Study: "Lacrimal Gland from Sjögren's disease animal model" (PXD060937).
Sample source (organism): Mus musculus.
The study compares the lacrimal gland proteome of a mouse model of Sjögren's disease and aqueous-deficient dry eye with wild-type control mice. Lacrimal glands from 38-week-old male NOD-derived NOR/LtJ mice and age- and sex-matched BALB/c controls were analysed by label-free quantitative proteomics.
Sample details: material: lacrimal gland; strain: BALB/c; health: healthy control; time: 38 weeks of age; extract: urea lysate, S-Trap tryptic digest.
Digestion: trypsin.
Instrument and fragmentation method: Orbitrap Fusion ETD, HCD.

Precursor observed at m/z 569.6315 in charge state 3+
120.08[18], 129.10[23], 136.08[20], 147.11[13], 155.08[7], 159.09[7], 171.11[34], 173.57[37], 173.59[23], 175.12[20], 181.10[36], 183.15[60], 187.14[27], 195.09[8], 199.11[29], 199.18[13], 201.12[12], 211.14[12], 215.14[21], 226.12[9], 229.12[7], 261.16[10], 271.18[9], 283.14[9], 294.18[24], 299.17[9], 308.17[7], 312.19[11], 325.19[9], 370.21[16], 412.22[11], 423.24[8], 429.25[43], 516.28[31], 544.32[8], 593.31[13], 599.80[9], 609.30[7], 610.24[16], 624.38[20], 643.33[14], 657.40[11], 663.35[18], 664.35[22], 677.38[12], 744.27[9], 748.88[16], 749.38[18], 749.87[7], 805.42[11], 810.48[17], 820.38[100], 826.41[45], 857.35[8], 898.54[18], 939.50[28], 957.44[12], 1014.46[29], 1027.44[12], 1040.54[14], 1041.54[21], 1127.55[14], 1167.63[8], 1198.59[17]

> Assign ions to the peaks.
175.12  y_1
610.24  y_6
820.38  y_8
957.44  y_9
1014.46  y_10
1127.55  y_11
1198.59  y_12
599.80  y_12^2+
748.88  y_16^2+
805.42  y_17^2+
211.14  b_2
325.19  b_4
643.33  b_14-H2O^2+
183.15  a_2
299.17  LGGA internal
308.17  LGH internal
749.38  y_16^2+ 13C

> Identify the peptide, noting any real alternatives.
PLGGAIALGHPLGC[Methylthio]TGAR
Probability correct: 0.99
Could also be: -

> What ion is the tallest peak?
m/z 820.38 is assigned as y_8, that is, the last 8 residues (PLGCTGAR), charge 1+.

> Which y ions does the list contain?
y1, y6, y8, y9, y10, y11, y12, y16 and y17.

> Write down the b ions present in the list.
b2 and b4.